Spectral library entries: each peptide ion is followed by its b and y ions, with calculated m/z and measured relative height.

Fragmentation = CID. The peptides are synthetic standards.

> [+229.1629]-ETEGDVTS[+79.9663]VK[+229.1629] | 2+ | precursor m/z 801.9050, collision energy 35
359.213; 1300 = b1
376.276; 2800 = y1
460.260; 400 = b2
475.344; 3798 = y2
589.303; 2500 = b3
642.343; 300 = y3
646.325; 500 = b4
761.352; 9999 = b5
842.459; 1700 = y5
860.420; 1300 = b6
957.486; 200 = y6
961.468; 900 = b7
1014.507; 1100 = y7
1128.466; 300 = b8
1143.550; 200 = y8
1227.534; 100 = b9
1244.597; 600 = y9

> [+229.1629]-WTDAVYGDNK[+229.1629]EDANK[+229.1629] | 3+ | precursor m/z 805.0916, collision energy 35
376.276; 600 = y1
416.250; 900 = b1
490.319; 400 = y2
517.297; 400 = b2
561.356; 4699 = y3
581.845; 600 = y6++
632.324; 5898 = b3
638.867; 9999 = y7++
676.383; 1000 = y4
696.380; 300 = y8++
703.361; 1800 = b4
724.891; 1100 = y9++
855.957; 1000 = y11++
869.446; 1200 = b11++
891.475; 8197 = y12++
926.960; 7499 = b12++
948.989; 700 = y13++
962.478; 500 = b13++
965.493; 700 = b6
999.513; 2900 = y14++
1019.500; 1100 = b14++
1022.514; 300 = b7
1137.541; 3798 = b8
1251.584; 200 = b9
1276.726; 300 = y7
1448.775; 100 = y9
1611.838; 100 = y10

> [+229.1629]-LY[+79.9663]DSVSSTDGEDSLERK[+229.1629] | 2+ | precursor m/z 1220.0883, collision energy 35
376.276; 300 = y1
532.377; 400 = y2
586.284; 300 = b2
661.419; 100 = y3
701.311; 1300 = b3
733.370; 100 = y11++
774.503; 100 = y4
788.343; 200 = b4
861.536; 2900 = y5
869.936; 400 = y14++
887.411; 300 = b5
974.443; 200 = b6
976.562; 500 = y6
1032.454; 100 = b16++
1048.965; 100 = y16++
1105.605; 400 = y7
1162.523; 5200 = b8
1162.627; 9999 = y8
1277.653; 3899 = y9
1378.701; 200 = y10
1463.614; 300 = b11
1465.733; 300 = y11
1552.765; 300 = y12
1578.641; 1300 = b12
1665.673; 100 = b13
1738.866; 1100 = y14
1907.800; 100 = b15

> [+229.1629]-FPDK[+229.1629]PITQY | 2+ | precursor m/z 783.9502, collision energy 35
377.239; 3501 = b1
411.187; 100 = y3
474.291; 1200 = b2
522.318; 300 = b5++
578.860; 2400 = b6++
589.318; 9901 = b3
595.835; 400 = y8++
621.324; 800 = y5
629.384; 1600 = b7++
693.413; 4899 = b8++
946.576; 1200 = b4
978.582; 9999 = y6
1093.609; 200 = y7
1156.713; 600 = b6
1190.662; 7402 = y8
1257.761; 100 = b7

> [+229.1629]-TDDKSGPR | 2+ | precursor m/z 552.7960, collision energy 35
175.119; 100 = y1
272.172; 200 = y2
329.193; 200 = y3
387.691; 9999 = y7++
416.225; 200 = y4
446.245; 200 = b2
689.367; 300 = b4
776.399; 400 = b5
833.420; 600 = b6
930.473; 400 = b7

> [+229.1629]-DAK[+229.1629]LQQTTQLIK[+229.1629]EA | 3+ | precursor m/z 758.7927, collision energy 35
345.197; 3266 = b1
387.250; 1020 = b3++
416.234; 408 = b2
443.792; 1633 = b4++
507.821; 3674 = b5++
516.319; 1020 = y7++
571.850; 7553 = b6++
576.355; 6531 = y3
622.374; 3470 = b7++
672.898; 3061 = b8++
689.440; 6736 = y4
694.901; 204 = y10++
736.927; 9999 = b9++
773.492; 612 = b3
793.469; 6940 = b10++
802.524; 5102 = y5
850.011; 5714 = b11++
886.576; 1020 = b4
930.072; 816 = y12++
930.582; 3674 = y6
965.591; 6123 = y13++
1014.635; 3470 = b5
1028.640; 408 = b12++
1031.630; 3674 = y7
1132.677; 2449 = y8
1142.693; 816 = b6
1243.741; 816 = b7
1260.736; 1224 = y9
1344.789; 204 = b8
1388.795; 408 = y10
1472.847; 204 = b9
1501.879; 204 = y11
1699.015; 204 = b11

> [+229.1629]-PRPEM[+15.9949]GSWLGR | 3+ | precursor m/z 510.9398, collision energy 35
355.213; 5000 = b4++
483.324; 9999 = b2
618.336; 9999 = y5
650.339; 5000 = b9++
675.357; 5000 = y6
678.850; 5000 = b10++

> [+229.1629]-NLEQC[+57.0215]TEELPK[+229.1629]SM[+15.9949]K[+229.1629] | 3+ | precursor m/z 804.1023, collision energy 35
532.831; 9999 = y5++
586.340; 3332 = b3
589.373; 6664 = y6++
768.939; 3332 = y9++
900.982; 3332 = b11++
1064.654; 3332 = y5
1233.562; 6664 = b8
1346.646; 6664 = b9

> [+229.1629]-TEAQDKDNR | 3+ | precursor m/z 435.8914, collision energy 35
175.119; 750 = y1
202.598; 1625 = y3++
266.646; 1374 = y4++
289.162; 7372 = y2
324.159; 250 = y5++
331.218; 375 = b1
388.188; 500 = y6++
404.189; 3125 = y3
423.707; 6000 = y7++
451.743; 625 = b6++
460.260; 2375 = b2
488.228; 375 = y8++
509.256; 9999 = b7++
531.298; 1875 = b3
532.284; 1500 = y4
566.278; 375 = b8++
647.311; 1250 = y5
659.356; 875 = b4
774.383; 1125 = b5
775.369; 625 = y6

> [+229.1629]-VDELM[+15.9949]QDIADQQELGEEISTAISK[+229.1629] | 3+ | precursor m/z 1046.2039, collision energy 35
329.239; 555 = b1
376.276; 8334 = y1
444.266; 2221 = b2
463.308; 7778 = y2
474.800; 1111 = y7++
573.308; 1666 = b3
576.392; 6664 = y3
632.353; 1666 = y10++
647.429; 3332 = y4
686.392; 1666 = b4
688.895; 2778 = y11++
748.477; 5556 = y5
753.417; 1111 = y12++
817.446; 2221 = y13++
833.428; 2778 = b5
835.509; 7778 = y6
881.475; 9999 = y14++
938.989; 2221 = y15++
948.593; 4443 = y7
961.486; 3889 = b6
974.507; 2778 = y16++
1031.049; 3889 = y17++
1076.513; 1666 = b7
1077.635; 2778 = y8
1088.563; 555 = y18++
1152.592; 4443 = y19++
1189.597; 5000 = b8
1206.678; 2221 = y9
1226.110; 1111 = y20++
1260.634; 4443 = b9
1263.699; 3332 = y10
1282.652; 1111 = y21++
1375.661; 2221 = b10
1376.783; 2221 = y11
1404.687; 1666 = y23++
1503.720; 2778 = b11
1505.826; 1111 = y12
1631.778; 1666 = b12
1633.885; 555 = y13
1760.821; 1666 = b13
1761.943; 1111 = y14
1873.905; 1666 = b14

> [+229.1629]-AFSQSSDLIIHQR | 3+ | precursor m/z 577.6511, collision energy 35
175.119; 400 = y1
220.622; 700 = y3++
277.164; 1400 = y4++
301.207; 400 = b1
303.178; 2099 = y2
333.706; 1000 = y5++
390.248; 1800 = y6++
440.236; 6000 = y3
448.276; 1999 = b2
491.277; 700 = y8++
535.308; 1899 = b3
553.320; 9999 = y4
598.823; 100 = y10++
642.339; 200 = y11++
663.366; 2800 = b4
666.405; 5097 = y5
714.888; 2400 = b11++
715.873; 600 = y12++
750.398; 900 = b5
778.917; 1000 = b12++
779.489; 1600 = y6
837.430; 400 = b6
894.516; 1000 = y7
952.457; 4799 = b7
981.548; 500 = y8
1065.541; 2600 = b8
1068.580; 300 = y9
1178.625; 800 = b9
1291.710; 500 = b10

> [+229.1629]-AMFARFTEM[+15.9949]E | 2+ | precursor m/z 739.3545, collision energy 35
295.096; 400 = y2
301.207; 1200 = b1
403.731; 1400 = b5++
414.681; 100 = y6++
432.248; 1300 = b2
477.265; 300 = b6++
525.186; 200 = y4
527.789; 1000 = b7++
579.316; 1400 = b3
589.254; 100 = y9++
592.310; 9999 = b8++
650.353; 1100 = b4
665.828; 2800 = b9++
672.255; 500 = y5
806.454; 800 = b5
828.356; 500 = y6
899.393; 600 = y7
953.523; 200 = b6
1046.461; 1000 = y8
1054.571; 500 = b7
1177.502; 1200 = y9
1183.613; 800 = b8